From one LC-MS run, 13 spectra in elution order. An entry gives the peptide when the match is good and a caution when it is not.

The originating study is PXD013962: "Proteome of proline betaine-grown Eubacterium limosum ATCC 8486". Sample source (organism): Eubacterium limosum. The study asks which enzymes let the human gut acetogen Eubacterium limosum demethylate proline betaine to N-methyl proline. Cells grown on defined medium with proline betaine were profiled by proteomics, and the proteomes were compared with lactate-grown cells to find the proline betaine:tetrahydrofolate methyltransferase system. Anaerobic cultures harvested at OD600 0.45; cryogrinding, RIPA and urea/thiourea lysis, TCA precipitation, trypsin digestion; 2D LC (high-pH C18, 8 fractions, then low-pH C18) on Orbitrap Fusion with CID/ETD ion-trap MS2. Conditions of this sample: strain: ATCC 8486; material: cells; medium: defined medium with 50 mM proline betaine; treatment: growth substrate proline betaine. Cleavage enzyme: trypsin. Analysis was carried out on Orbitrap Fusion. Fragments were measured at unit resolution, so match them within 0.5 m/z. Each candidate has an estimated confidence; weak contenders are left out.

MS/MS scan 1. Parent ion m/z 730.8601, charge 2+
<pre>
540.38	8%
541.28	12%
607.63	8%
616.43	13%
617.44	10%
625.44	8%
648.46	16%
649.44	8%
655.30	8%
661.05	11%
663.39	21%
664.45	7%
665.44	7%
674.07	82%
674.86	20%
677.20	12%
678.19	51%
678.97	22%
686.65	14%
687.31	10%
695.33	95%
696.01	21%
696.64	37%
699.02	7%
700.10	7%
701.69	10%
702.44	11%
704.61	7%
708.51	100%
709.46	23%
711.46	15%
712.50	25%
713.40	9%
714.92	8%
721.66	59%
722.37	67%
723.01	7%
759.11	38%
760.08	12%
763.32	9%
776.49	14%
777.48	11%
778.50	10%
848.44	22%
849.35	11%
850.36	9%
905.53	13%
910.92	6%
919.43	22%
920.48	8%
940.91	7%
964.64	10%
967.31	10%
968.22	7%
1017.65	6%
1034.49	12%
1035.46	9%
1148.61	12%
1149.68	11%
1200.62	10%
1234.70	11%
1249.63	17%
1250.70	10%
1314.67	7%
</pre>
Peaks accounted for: 541.28 b5 | 625.44 y11(2+) | 648.46 y5 | 649.44 y5 iso1 | 655.30 a7 | 665.44 b7-18 | 674.07 y12(2+) | 721.66 parent-18(2+) | 848.44 y7 | 849.35 y7 iso1 | 919.43 y8 | 920.48 y8 iso1 | 1034.49 y9 | 1035.46 y9 iso1 | 1148.61 y10 | 1200.62 b11 | 1249.63 y11 | 1250.70 y11 iso1
Candidates, best first:
1. LPTNDAAEC(cam)EVIK at M+1 (very strong)
Backbone bonds with an ion: 8 of 12 | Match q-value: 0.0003

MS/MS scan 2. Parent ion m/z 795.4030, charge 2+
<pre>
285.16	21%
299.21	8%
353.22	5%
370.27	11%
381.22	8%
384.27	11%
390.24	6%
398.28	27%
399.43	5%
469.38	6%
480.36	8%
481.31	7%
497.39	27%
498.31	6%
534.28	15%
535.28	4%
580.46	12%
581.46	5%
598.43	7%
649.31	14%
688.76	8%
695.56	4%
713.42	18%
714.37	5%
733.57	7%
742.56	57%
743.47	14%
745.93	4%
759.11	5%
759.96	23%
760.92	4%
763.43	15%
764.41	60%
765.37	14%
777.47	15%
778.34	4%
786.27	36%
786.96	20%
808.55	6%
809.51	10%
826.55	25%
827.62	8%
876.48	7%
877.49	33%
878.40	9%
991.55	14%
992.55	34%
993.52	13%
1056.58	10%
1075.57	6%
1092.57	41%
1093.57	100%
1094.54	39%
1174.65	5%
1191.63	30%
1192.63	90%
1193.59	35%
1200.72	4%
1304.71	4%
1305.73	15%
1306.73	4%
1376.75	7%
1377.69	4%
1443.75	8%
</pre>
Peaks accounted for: 285.16 b3 | 370.27 a4 | 381.22 b4-17 | 390.24 y4 | 398.28 b4 | 399.43 b4 iso1 | 469.38 a5 | 480.36 b5-17 | 497.39 b5 | 498.31 b5 iso1 | 534.28 y6 | 535.28 y6 iso1 | 580.46 b6-18 | 598.43 b6 | 649.31 y7 | 695.56 b7-18 | 713.42 b7 | 714.37 b7 iso1 | 745.93 y15(2+) | 764.41 y8 | 765.37 y8 iso1 | 786.27 parent-18(2+) | 808.55 b8-18 | 809.51 b8-17 | 826.55 b8 | 827.62 b8 iso1 | 877.49 y9 | 878.40 y9 iso1 | 992.55 y10 | 993.52 y10 iso1 | 1056.58 b10 | 1075.57 y11-18 | 1093.57 y11 | 1094.54 y11 iso1 | 1174.65 y12-18 | 1192.63 y12 | 1193.59 y12 iso1 | 1200.72 b12 | 1305.73 y13 | 1306.73 y13 iso1 | 1376.75 y14 | 1377.69 y14 iso1 | 1443.75 b15
Candidates, best first:
1. VNAIVTDLN(deam)DGSGSVK (very strong)
Backbone bonds with an ion: 12 of 15 | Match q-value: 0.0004

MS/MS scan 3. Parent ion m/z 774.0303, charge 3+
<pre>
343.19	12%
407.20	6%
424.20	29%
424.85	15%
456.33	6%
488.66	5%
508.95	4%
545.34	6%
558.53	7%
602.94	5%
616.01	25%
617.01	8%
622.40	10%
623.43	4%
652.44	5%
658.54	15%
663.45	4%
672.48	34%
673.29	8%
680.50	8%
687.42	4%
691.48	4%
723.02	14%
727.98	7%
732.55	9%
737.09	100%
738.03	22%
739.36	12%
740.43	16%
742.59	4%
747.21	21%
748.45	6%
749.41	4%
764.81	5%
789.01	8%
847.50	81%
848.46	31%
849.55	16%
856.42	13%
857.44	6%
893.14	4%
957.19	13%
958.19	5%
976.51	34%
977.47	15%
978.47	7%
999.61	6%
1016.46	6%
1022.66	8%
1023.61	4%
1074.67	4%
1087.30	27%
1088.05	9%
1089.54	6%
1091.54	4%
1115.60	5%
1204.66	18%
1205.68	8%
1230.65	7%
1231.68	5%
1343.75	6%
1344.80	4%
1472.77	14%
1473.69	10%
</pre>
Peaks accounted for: 407.20 y3 | 424.20 y7(2+) | 508.95 b10(2+) | 545.34 y9(2+) | 558.53 b11(2+) | 602.94 y10(2+) | 616.01 b12(2+) | 622.40 y5 | 623.43 y5 iso1 | 652.44 y11(2+) | 663.45 b13-18(2+) | 672.48 b13(2+) | 727.98 b14-18(2+) | 732.55 y12(2+) | 737.09 b14(2+) | 789.01 y13(2+) | 847.50 y7 | 848.46 y7 iso1 | 856.42 b9 | 857.44 b9 iso1 | 893.14 b17(2+) | 957.19 b18(2+) | 976.51 y8 | 977.47 y8 iso1 | 1016.46 b10 | 1022.66 b19(2+) | 1087.30 b20(2+) | 1089.54 y9 | 1115.60 b11 | 1204.66 y10 | 1205.68 y10 iso1 | 1230.65 b12 | 1231.68 b12 iso1 | 1343.75 b13 | 1344.80 b13 iso1 | 1472.77 b14 | 1473.69 b14 iso1
Candidates, best first:
1. AVASHGYGIC(cam)VDIEPQSQMEK at M+1 (very strong)
Backbone bonds with an ion: 12 of 20 | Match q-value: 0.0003

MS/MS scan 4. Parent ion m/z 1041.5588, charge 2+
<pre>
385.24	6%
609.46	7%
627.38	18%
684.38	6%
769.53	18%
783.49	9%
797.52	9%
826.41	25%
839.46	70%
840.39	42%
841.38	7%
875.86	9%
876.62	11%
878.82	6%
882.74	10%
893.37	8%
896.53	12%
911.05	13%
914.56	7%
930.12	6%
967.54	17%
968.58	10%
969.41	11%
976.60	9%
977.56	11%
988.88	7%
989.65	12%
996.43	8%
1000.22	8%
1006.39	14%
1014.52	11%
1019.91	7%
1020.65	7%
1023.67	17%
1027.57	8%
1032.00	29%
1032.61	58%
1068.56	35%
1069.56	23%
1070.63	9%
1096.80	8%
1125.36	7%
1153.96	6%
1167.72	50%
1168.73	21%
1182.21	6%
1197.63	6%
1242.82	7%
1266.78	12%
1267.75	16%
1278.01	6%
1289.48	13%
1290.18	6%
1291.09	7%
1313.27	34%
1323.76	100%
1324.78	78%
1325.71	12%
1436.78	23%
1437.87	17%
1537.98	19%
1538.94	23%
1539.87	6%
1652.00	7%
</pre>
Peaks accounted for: 627.38 b6-18 | 769.53 y14(2+) | 797.52 b8-18 | 839.46 y7 | 840.39 y7 iso1 | 882.74 y16(2+) | 896.53 b9-18 | 911.05 y17(2+) | 914.56 b9 | 967.54 y8 | 968.58 y8 iso1 | 976.60 y18(2+) | 1032.00 parent-18(2+) | 1068.56 y9 | 1069.56 y9 iso1 | 1167.72 y10 | 1168.73 y10 iso1 | 1242.82 b12 | 1266.78 y11 | 1323.76 y12 | 1324.78 y12 iso1 | 1436.78 y13 | 1437.87 y13 iso1 | 1537.98 y14
Candidates, best first:
1. EMGILTIGVVTKPFSFEGR at M+1 (very strong)
Backbone bonds with an ion: 11 of 18 | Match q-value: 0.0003

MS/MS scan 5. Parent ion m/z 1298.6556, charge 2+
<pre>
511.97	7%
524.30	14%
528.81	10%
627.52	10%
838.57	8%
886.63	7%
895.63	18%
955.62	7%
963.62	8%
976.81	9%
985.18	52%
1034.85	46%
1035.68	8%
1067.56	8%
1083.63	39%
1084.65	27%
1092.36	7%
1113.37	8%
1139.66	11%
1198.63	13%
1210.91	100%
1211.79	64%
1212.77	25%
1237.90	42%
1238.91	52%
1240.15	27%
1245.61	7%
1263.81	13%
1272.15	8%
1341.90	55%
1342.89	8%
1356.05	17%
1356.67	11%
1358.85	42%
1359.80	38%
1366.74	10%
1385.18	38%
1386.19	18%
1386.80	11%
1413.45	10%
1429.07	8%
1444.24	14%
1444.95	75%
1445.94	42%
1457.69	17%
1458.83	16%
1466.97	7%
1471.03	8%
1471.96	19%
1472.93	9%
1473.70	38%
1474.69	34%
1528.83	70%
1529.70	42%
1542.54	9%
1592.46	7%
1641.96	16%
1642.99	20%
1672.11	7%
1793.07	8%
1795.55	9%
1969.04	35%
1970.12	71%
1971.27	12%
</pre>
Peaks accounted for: 524.30 y4 | 627.52 b6 | 838.57 y7 | 895.63 y8 | 985.18 y18(2+) | 1034.85 y19(2+) | 1067.56 b10 | 1083.63 y10 | 1084.65 y10 iso1 | 1092.36 y20(2+) | 1139.66 y21-18(2+) | 1198.63 y11 | 1237.90 b12 | 1358.85 y12 | 1359.80 y12 iso1 | 1457.69 y13 | 1458.83 y13 iso1 | 1528.83 y14 | 1529.70 y14 iso1 | 1641.96 y15 | 1642.99 y15 iso1 | 1969.04 y18
Candidates, best first:
1. AVEIDVPMVIAVC(cam)DMGGNTVLVHR at M+1 (very strong)
Backbone bonds with an ion: 12 of 23 | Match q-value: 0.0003

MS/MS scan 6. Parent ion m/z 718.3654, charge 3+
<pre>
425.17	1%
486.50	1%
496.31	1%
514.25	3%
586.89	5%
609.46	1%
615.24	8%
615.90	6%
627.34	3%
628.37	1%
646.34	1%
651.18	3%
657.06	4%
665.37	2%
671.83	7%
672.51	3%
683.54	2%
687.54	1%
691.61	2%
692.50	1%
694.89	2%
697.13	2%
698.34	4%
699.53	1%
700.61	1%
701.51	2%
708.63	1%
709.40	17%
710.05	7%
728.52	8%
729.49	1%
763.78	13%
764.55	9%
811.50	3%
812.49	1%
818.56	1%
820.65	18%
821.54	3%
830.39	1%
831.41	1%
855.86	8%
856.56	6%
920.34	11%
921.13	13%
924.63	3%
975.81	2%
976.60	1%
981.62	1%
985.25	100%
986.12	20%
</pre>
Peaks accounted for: 514.25 b5 | 586.89 y10(2+) | 615.24 y11(2+) | 627.34 b6 | 628.37 b6 iso1 | 671.83 y12(2+) | 698.34 b7 | 699.53 b7 iso1 | 763.78 y14(2+) | 811.50 b8 | 812.49 b8 iso1 | 820.65 y15(2+) | 855.86 y16(2+) | 920.34 y17(2+) | 924.63 b9 | 985.25 y18(2+)
Candidates, best first:
1. AIEEAIALIGQ(deam)ADEHLMEAK (moderate)

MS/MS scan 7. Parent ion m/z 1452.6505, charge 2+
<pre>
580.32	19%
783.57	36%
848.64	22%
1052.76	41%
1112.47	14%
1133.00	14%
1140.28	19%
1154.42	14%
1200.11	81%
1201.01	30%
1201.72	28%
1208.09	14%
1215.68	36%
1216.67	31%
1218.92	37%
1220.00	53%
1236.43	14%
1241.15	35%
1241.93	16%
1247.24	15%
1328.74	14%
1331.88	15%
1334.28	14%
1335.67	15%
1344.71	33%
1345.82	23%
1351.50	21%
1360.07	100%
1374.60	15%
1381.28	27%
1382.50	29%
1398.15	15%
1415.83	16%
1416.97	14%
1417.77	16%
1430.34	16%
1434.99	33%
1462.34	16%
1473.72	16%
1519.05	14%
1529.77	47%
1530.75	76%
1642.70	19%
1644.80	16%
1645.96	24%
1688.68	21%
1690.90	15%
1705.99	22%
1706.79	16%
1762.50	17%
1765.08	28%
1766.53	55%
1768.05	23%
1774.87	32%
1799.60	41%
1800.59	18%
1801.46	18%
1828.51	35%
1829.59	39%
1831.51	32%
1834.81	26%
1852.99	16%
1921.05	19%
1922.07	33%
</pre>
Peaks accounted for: 580.32 b6-17 | 783.57 b8 | 848.64 y8 | 1052.76 y10 | 1215.68 y11 | 1216.67 y11 iso1 | 1247.24 y22(2+) | 1344.71 y12 | 1345.82 y12 iso1 | 1360.07 y25(2+) | 1374.60 b13 | 1415.83 y13 | 1416.97 y13 iso1 | 1529.77 y14 | 1644.80 y15 | 1688.68 b16 | 1834.81 b17-17 | 1921.05 y17
Candidates, best first:
1. GQGPAWAN(deam)SLFEDNAEYGFGMLQASNK at M+1 (moderate)
2. GQGPAWANSLFEDN(deam)AEYGFGMLQASNK at M+1 (very weak)

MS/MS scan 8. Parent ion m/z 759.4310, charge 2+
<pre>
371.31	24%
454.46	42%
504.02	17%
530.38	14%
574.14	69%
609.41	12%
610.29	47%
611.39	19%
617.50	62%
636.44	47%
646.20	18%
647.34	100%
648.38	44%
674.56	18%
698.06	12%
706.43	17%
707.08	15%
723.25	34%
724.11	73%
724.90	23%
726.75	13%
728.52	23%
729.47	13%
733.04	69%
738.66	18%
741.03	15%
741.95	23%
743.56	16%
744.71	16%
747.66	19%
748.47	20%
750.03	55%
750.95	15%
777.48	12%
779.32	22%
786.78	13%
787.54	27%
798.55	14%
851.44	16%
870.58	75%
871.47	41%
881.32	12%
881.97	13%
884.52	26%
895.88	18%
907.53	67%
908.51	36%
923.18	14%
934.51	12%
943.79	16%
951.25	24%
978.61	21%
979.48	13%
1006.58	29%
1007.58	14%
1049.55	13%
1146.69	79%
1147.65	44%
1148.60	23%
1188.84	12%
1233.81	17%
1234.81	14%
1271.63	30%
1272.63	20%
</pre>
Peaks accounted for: 371.31 b4 | 454.46 y7(2+) | 574.14 y10(2+) | 610.29 b7 | 611.39 b7 iso1 | 617.50 y11(2+) | 647.34 y5 | 648.38 y5 iso1 | 750.03 parent-18(2+) | 870.58 b9 | 871.47 b9 iso1 | 907.53 y7 | 908.51 y7 iso1 | 978.61 y8 | 979.48 y8 iso1 | 1049.55 y9 | 1146.69 y10 | 1147.65 y10 iso1 | 1233.81 y11 | 1234.81 y11 iso1
Candidates, best first:
1. GIISPAAFIPVFER at M+1 (strong)
Backbone bonds with an ion: 6 of 13 | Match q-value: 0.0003

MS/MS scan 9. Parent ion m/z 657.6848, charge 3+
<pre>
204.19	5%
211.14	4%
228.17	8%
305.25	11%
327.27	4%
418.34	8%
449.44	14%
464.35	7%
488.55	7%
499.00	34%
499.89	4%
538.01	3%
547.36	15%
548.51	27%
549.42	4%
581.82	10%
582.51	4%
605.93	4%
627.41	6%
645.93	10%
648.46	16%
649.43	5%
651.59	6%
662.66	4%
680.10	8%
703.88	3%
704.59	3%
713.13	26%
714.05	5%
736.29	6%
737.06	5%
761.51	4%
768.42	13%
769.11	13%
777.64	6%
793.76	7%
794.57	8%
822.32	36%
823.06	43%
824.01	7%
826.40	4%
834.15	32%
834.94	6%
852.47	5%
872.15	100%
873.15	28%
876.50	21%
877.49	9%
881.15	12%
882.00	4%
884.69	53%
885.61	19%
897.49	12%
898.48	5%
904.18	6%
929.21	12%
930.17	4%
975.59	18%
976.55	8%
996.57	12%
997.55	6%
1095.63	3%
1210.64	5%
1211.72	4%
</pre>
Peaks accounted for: 204.19 y2 | 211.14 b2 | 305.25 y3 | 418.34 y4 | 449.44 b9(2+) | 488.55 y9(2+) | 499.00 b10(2+) | 538.01 y10(2+) | 547.36 y5 | 548.51 b11(2+) | 605.93 b12(2+) | 627.41 b6 | 648.46 y6 | 649.43 y6 iso1 | 703.88 b14-18(2+) | 713.13 b14(2+) | 761.51 y7 | 768.42 b15-18(2+) | 777.64 b15(2+) | 826.40 b8 | 834.15 b16(2+) | 872.15 y17-18(2+) | 876.50 y8 | 877.49 y8 iso1 | 881.15 y17(2+) | 884.69 b17(2+) | 897.49 b9 | 898.48 b9 iso1 | 975.59 y9 | 976.55 y9 iso1 | 996.57 b10 | 997.55 b10 iso1 | 1095.63 b11 | 1210.64 b12 | 1211.72 b12 iso1
Candidates, best first:
1. PLPFGDAQAVVDLTELTGK (very strong)
Backbone bonds with an ion: 12 of 18 | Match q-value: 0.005

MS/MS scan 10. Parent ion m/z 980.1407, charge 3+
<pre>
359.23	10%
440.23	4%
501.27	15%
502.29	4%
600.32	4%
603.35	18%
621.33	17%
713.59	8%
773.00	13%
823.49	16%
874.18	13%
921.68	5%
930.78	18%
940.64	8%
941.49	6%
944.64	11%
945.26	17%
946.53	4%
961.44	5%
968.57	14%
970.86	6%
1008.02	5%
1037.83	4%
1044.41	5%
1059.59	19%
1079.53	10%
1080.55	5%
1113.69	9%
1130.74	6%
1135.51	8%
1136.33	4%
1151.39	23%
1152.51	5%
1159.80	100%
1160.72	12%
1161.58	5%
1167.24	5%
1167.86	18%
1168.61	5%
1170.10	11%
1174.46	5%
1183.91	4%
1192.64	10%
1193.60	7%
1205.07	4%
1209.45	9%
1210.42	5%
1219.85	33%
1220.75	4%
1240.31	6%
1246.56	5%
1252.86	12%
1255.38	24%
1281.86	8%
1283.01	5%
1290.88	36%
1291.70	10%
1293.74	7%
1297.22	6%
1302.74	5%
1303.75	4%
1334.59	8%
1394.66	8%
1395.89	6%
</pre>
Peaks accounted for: 359.23 y3 | 501.27 y5 | 502.29 y5 iso1 | 600.32 y6 | 603.35 b6-18 | 621.33 b6 | 713.59 y7 | 773.00 y15(2+) | 823.49 y16(2+) | 874.18 y17(2+) | 930.78 y18(2+) | 940.64 b18(2+) | 1059.59 y10 | 1079.53 b10 | 1080.55 b10 iso1 | 1113.69 b21(2+) | 1159.80 y22(2+) | 1170.10 b22(2+) | 1192.64 b11 | 1193.60 b11 iso1 | 1209.45 y23(2+) | 1219.85 b23(2+) | 1252.86 y24(2+) | 1255.38 b24(2+) | 1290.88 b25(2+) | 1293.74 b12 | 1302.74 y12 | 1303.75 y12 iso1 | 1394.66 b13
Candidates, best first:
1. N(deam)GVYSVPFDVLTTGANNESC(cam)VLVAADPK (strong)
Backbone bonds with an ion: 14 of 27 | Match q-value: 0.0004

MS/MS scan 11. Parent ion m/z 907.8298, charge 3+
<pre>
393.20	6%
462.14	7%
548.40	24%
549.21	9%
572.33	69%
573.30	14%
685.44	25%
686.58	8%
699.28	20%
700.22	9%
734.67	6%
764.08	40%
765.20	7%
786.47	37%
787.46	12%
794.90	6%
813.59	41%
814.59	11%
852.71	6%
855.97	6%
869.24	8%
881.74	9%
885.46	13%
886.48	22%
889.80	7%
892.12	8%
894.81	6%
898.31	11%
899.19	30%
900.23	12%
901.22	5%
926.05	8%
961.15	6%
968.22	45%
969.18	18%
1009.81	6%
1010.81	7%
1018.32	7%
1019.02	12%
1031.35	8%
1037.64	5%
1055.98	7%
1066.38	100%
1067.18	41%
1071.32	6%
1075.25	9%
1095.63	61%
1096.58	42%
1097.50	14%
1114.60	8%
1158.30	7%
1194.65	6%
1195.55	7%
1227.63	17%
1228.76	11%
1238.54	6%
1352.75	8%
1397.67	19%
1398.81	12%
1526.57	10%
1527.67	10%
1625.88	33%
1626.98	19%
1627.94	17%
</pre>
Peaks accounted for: 548.40 y11(2+) | 572.33 y6 | 573.30 y6 iso1 | 685.44 y7 | 686.58 y7 iso1 | 699.28 b13(2+) | 764.08 b14(2+) | 786.47 y8 | 787.46 y8 iso1 | 794.90 y16-18(2+) | 813.59 b15(2+) | 885.46 y9 | 886.48 b8 | 968.22 b18(2+) | 1019.02 b19(2+) | 1066.38 b20-18(2+) | 1075.25 b20(2+) | 1095.63 y11 | 1096.58 y11 iso1 | 1114.60 b10 or b21-18(2+) | 1194.65 y12 | 1227.63 b11 | 1228.76 b11 iso1 | 1397.67 b13 | 1398.81 b13 iso1 | 1625.88 b15 | 1626.98 b15 iso1
Candidates, best first:
1. LGLDEETQDILGIEVPLVTIPVSGGR at M+1 (strong)
Backbone bonds with an ion: 9 of 25 | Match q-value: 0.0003

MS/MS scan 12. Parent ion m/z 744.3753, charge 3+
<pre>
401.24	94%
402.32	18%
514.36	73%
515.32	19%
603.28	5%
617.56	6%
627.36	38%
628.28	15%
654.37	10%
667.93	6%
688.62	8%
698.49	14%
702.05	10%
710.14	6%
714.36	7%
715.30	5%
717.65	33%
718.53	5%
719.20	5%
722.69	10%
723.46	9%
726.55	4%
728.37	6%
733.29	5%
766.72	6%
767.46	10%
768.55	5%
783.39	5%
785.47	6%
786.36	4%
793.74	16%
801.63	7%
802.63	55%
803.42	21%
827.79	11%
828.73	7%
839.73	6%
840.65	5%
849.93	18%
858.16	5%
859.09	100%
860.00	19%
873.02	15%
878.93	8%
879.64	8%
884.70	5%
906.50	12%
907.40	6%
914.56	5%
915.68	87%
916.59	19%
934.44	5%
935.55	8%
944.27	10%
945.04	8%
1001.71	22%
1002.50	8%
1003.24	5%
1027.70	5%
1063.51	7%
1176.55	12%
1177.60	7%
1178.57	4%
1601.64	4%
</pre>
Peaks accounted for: 401.24 y3 | 402.32 y3 iso1 | 514.36 y4 | 515.32 y4 iso1 | 603.28 b5 | 617.56 b11(2+) | 627.36 y5 | 628.28 y5 iso1 | 698.49 y6 | 714.36 y13(2+) | 785.47 b7-18 | 802.63 b15(2+) | 849.93 b16-18(2+) | 859.09 b16(2+) | 878.93 y16(2+) | 906.50 b17-18(2+) or a8 | 915.68 b17(2+) | 934.44 b8 | 935.55 y17-18(2+) | 1001.71 y18(2+) | 1063.51 b9 | 1176.55 b10 | 1177.60 b10 iso1
Candidates, best first:
1. DINMETVMELGADLAILPER at M+1 (very strong)
Backbone bonds with an ion: 12 of 19 | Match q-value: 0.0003

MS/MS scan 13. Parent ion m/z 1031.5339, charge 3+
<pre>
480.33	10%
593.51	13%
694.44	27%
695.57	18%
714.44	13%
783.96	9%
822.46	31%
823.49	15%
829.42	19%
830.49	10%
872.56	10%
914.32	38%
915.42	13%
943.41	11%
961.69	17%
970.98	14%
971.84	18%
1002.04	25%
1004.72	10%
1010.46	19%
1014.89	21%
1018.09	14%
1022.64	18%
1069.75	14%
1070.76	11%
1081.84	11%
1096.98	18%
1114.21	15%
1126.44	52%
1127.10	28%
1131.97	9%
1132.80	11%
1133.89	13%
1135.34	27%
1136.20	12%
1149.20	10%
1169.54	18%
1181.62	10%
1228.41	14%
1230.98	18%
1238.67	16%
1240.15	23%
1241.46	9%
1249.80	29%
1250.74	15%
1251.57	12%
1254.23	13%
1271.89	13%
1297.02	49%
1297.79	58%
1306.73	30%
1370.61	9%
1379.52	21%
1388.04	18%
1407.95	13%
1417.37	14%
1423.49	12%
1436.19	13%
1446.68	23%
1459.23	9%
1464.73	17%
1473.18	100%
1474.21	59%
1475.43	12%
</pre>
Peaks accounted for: 480.33 y4 | 593.51 y5 | 694.44 y6 | 714.44 b7 | 822.46 y7 | 823.49 y7 iso1 | 829.42 b8 | 830.49 b8 iso1 | 914.32 b17(2+) | 970.98 b18(2+) | 1022.64 y9 | 1126.44 b21-18(2+) | 1254.23 y22(2+) | 1297.79 b24-18(2+) | 1306.73 b24(2+) | 1407.95 b26-18(2+) | 1473.18 b27(2+)
Candidates, best first:
1. LALETGEDPAN(deam)NPIEYVLESIQTIYGIK at M+1 (weak)
2. LALETGEDPANN(deam)PIEYVLESIQTIYGIK at M+1 (weak)